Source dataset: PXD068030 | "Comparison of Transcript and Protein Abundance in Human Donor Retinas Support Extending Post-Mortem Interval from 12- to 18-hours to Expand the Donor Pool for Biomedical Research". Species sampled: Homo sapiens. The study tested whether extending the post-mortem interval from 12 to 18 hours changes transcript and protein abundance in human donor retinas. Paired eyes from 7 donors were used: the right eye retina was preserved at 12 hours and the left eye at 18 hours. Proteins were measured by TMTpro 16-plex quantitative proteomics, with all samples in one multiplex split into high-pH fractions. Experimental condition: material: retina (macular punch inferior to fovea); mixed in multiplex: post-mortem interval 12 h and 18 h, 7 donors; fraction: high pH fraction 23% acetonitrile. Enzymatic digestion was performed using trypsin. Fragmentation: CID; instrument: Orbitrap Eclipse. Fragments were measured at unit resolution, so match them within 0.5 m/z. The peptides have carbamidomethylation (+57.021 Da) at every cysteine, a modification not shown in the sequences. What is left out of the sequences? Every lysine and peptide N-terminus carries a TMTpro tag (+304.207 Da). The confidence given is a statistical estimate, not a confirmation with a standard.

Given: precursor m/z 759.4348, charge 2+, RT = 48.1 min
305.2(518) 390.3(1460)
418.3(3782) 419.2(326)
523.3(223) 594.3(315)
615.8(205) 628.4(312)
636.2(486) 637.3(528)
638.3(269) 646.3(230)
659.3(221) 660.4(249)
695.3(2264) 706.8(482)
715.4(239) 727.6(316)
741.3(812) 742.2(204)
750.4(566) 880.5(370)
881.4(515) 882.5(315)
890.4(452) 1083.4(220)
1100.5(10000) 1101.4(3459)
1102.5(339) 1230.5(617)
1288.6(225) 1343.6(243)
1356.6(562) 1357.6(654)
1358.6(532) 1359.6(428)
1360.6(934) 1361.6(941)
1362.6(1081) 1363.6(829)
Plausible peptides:
  IPLSGSNQEIR (high)
Theoretical neutral mass: 1516.8534 Da; Share of listed intensity explained: 59%; Bond coverage: 6 of 10; From protein: Ermin (ERMN, Q8TAM6); Residues: 118-128; Neutral mass: 1516.855 Da
Explained peaks:
- a1, 390.3
- b1, 418.3
- b1 M+1, 419.2
- b3, 628.4
- y5, 659.3
- b4, 715.4
- precursor-H2O^2, 750.4
- y8, 890.4
- y10, 1100.5
- y10 M+1, 1101.4
- b9, 1230.5
- b10, 1343.6